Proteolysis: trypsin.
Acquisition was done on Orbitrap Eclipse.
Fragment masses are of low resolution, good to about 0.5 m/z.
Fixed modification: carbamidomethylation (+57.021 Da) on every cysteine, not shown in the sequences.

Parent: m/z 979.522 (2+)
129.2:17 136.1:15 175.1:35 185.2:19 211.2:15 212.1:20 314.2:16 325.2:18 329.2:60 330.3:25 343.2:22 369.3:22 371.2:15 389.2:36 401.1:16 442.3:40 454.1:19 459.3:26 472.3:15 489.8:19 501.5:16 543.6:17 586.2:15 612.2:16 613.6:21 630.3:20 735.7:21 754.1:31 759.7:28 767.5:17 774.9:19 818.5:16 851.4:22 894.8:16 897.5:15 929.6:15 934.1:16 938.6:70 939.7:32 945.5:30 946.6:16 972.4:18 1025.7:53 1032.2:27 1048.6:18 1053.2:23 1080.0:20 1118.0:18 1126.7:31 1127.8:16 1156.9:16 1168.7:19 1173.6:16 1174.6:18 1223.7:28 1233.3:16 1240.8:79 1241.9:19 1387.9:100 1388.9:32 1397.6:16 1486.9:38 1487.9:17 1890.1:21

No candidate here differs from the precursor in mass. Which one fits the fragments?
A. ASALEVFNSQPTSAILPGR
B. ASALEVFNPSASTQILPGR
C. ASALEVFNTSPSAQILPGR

Final answer: C, ASALEVFNTSPSAQILPGR. Matched ions (b and y): 9 for A, 11 for B and 13 for C.

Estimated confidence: 99%
Ions assigned: 175.1 = y(1); 212.1 = b(3)-H2O; 325.2 = b(4)-H2O; 329.2 = y(3); 343.2 = b(4); 442.3 = y(4); 454.1 = b(5)-H2O; 472.3 = b(5); 938.6 = y(9); 939.7 = y(9) iso1; 1025.7 = y(10); 1126.7 = y(11); 1127.8 = y(11) iso1; 1223.7 = y(12)-NH3; 1240.8 = y(12); 1241.9 = y(12) iso1; 1387.9 = y(13); 1388.9 = y(13) iso1; 1486.9 = y(14); 1487.9 = y(14) iso1